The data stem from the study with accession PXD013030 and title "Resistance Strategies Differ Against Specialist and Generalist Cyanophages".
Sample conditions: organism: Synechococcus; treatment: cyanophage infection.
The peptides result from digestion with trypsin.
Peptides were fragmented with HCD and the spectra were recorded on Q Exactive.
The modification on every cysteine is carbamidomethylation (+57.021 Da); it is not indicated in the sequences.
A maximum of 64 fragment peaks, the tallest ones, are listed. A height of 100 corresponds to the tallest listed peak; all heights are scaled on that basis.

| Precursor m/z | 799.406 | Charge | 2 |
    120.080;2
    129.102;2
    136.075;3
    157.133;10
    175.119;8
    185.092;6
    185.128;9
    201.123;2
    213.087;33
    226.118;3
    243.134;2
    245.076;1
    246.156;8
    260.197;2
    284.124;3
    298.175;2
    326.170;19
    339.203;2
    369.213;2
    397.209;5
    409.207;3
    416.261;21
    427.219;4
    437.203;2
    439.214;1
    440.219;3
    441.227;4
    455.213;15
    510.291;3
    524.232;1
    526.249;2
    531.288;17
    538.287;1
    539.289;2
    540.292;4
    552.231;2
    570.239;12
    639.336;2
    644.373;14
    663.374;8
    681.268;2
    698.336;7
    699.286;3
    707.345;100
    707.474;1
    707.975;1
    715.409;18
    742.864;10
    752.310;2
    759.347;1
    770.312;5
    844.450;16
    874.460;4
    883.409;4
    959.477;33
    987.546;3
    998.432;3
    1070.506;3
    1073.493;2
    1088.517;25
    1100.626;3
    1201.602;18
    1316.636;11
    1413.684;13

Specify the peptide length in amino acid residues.
15 residues.

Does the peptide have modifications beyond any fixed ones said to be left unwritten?
None to report.

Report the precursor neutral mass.
1596.797 Da, where the mass equals 2 times (m/z − 1.00728).

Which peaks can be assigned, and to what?
175.119: y1
246.156: y2
416.261: y4
531.288: y5
644.373: y6
715.409: y7
844.450: y8
959.477: y9
1088.517: y10
1201.602: y11
1316.636: y12
1413.684: y13
707.345: y13++
742.864: y14++
185.128: b2
397.209: b4
510.291: b5
639.336: b6
883.409: b8
1070.506: y10-H2O
698.336: y13-H2O++
157.133: a2
369.213: a4
185.092: int. PD-CO
213.087: int. PD
243.134: int. LE
245.076: int. ED
284.124: int. APD
326.170: int. PDL
455.213: int. PDLE
570.239: int. PDLED
699.286: int. PDLEDE

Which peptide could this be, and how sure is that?
IAPDLEDEAIDGIAR (prob. 0.99)

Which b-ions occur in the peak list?
b2, b4, b5, b6 and b8.

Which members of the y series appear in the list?
y1, y2, y4, y5, y6, y7, y8, y9, y10, y11, y12, y13 and y14.

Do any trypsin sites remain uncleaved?
There are none.

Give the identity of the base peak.
m/z 707.345 is y13++: the last 13 residues (PDLEDEAIDGIAR), charge 2+.